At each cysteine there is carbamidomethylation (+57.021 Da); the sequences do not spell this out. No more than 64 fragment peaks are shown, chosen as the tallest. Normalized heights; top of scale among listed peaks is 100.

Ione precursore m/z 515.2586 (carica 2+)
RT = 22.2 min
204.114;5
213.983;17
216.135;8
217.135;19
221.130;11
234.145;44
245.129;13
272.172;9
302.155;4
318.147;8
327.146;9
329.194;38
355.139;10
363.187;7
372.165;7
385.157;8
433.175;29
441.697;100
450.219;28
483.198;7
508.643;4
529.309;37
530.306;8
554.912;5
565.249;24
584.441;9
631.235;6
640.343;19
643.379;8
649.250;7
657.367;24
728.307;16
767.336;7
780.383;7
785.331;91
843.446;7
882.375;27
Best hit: EGWQK[Lactyl]GPR, strong
Molecular formula: C45H68N14O14; Explained intensity: 23%; Bond coverage: 5 of 7; Protein match: DAZ-associated protein 1 (DAZAP1, Q96EP5); Protein positions: 99-106; Species: Homo sapiens; Order taken from the database: E1-G2, P7-R8
Peak identities:
272.172: y2
329.194: y3
355.139: b3-H2O
372.165: internal GWQ
483.198: b4-H2O
529.309: y4
640.343: y5-NH3
657.367: y5
843.446: y6

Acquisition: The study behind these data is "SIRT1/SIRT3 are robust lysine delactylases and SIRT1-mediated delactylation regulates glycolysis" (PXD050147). In terms of species, the sample is from Homo sapiens. Recorded for this sample: strain: HepG2; material: cells; health: hepatoblastoma; genotype: SIRT1 knockout; extract: lysine lactylation peptide enrichment (pan anti-Kla). The proteins were cleaved with trypsin. Tandem mass spectra were obtained on Q Exactive HF by means of HCD fragmentation.